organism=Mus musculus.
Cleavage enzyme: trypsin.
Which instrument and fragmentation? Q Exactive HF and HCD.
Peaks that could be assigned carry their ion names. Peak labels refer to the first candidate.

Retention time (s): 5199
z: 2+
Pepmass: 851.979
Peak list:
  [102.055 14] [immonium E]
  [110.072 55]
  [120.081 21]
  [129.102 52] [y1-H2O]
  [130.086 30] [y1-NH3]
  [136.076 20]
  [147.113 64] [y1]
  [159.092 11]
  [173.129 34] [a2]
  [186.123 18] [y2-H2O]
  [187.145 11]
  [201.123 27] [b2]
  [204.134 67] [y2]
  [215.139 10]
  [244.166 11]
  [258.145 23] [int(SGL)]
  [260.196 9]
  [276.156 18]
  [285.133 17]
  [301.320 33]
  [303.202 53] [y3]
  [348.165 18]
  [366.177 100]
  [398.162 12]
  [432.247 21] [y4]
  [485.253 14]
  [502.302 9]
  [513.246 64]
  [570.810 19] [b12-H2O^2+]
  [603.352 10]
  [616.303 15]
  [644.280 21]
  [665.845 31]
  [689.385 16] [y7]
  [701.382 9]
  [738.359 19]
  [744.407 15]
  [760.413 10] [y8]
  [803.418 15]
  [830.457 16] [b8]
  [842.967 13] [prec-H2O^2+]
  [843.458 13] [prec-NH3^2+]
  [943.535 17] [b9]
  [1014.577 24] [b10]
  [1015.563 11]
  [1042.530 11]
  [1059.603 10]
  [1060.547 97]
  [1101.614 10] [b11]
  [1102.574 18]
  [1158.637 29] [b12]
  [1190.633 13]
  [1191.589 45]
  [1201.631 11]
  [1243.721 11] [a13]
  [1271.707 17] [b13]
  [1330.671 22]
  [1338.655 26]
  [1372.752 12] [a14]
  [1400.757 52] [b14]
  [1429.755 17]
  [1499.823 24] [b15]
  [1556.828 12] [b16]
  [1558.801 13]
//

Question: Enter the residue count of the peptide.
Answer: 17 residues long.

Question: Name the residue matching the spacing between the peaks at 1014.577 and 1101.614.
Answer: The distance between the peaks is 87.037, which fits the residue mass of serine (S), 87.032.

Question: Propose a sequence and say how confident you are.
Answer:
1. TVMGRIATLASGLEVGK	secure
Probable co-eluting peptide: DIHFMPCSGLTGANIK, 2+, precursor 852.41. Ions: y2 260.196 | b3 366.177 | b4 513.246 | y11 1060.547 | y12 1191.589 | y13 1338.655